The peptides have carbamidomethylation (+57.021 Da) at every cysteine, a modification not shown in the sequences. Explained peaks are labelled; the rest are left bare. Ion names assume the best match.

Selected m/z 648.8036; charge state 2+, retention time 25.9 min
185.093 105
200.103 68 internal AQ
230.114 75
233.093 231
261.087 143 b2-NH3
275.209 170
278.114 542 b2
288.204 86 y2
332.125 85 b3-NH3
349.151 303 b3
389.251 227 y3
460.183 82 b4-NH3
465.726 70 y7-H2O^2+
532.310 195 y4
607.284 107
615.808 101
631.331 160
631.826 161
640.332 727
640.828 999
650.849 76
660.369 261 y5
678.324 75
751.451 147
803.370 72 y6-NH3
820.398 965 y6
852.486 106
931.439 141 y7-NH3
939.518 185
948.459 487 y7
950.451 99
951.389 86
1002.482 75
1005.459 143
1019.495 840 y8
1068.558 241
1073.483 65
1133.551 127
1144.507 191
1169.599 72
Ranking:
* YNAQCQE[Methyl]TIR	highly likely, 90%
PTMs: methylation on E7
Elemental formula: C53H85N17O19S
Error: -0.1 ppm
Backbone bonds with an ion: 7 of 9
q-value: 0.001
Protein match: Midkine (MDK, P21741)
Protein positions: 112-121
Stretches of unproven order: Y1-N2, I9-R10

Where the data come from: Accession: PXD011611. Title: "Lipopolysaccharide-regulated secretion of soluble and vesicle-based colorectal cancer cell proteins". The sample derives from Homo sapiens. Experimental condition: health: colorectal cancer. Proteins were subjected to digestion with trypsin. Note that the data were acquired on Q Exactive with HCD fragmentation.